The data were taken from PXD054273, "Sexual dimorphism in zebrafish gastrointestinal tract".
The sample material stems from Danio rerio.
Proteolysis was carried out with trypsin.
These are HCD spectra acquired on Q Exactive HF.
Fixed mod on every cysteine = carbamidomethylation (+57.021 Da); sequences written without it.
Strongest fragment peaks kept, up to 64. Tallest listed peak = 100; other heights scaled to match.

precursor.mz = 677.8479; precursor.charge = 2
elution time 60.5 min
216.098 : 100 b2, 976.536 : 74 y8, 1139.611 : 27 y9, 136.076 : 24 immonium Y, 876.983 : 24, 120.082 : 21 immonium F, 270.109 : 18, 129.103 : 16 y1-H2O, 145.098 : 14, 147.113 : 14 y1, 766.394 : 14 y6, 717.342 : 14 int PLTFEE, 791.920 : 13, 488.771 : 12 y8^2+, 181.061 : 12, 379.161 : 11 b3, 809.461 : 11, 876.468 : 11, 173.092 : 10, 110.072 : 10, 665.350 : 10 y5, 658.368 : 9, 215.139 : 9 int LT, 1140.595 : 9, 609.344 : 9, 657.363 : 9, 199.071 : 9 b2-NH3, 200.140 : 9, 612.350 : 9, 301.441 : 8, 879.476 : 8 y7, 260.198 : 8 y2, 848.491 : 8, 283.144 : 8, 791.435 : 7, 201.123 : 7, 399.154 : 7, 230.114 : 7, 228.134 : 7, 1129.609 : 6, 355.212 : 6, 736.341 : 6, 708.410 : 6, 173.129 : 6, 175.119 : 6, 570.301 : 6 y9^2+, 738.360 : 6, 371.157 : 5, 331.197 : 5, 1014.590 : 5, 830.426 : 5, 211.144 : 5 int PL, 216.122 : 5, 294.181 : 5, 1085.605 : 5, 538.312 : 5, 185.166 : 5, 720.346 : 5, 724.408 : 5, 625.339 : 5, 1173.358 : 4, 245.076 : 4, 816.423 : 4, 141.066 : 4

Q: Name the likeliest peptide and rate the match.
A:
1. SQYPLTFEEIK, near certain

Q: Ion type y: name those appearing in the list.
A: y1, y2, y5, y6, y7, y8 and y9.